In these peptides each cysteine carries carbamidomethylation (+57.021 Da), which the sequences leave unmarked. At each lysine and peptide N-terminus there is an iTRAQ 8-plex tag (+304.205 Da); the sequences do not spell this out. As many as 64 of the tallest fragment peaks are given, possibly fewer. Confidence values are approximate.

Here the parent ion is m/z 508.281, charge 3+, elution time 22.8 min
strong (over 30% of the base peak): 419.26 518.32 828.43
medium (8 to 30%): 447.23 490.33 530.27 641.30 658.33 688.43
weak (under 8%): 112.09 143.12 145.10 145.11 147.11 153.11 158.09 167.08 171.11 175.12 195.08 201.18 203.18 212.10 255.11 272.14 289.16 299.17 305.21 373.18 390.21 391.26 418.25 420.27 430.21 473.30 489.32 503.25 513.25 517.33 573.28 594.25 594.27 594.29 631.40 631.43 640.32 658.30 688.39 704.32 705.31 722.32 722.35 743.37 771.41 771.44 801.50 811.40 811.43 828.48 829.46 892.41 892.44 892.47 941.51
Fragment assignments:
m/z 112.09: imm R-NH3
m/z 143.12: internal-IG-CO
m/z 158.09: y1-NH3+
m/z 171.11: internal-IG
m/z 175.12: y1+
m/z 272.14: y2-NH3+
m/z 289.16: y2+
m/z 299.17: internal-GLQ
m/z 373.18: y3-NH3+
m/z 390.21: y3+
m/z 391.26: a1+
m/z 419.26: b1+
m/z 430.21: y4-NH3+
m/z 447.23: y4+
m/z 490.33: a2+
m/z 518.32: b2+
m/z 530.27: y5-CH4SO+
m/z 594.27: y5+
m/z 631.40: b3+
m/z 688.43: b4+
m/z 704.32: y6-H2O+
m/z 705.31: y6-NH3+
m/z 722.32: y6+
m/z 771.41: y7-CH4SO+
m/z 801.50: b5+
m/z 828.43: y8-CH4SO+
m/z 892.44: y8+
m/z 941.51: y9-CH4SO+
Proposed peptides:
#1 NVIGLQM(+15.99)GTNR: confident
Elemental formula: C56[13C]7H111N20[15N]O20S
Calculated mass: 1521.8240 Da
Cleavages seen: 10 of 10
From protein: Transgelin (TAGLN2, A0ABI7XMM5)
Observed mass: 1521.821 Da
Residues the ladder does not order: none

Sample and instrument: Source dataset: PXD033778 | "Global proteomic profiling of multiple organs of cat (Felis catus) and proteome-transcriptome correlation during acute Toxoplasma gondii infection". Taxonomy: Felis catus. Conditions of this sample: time: 7 days post-infection. Protease for the digest: trypsin. Spectra from TripleTOF 5600.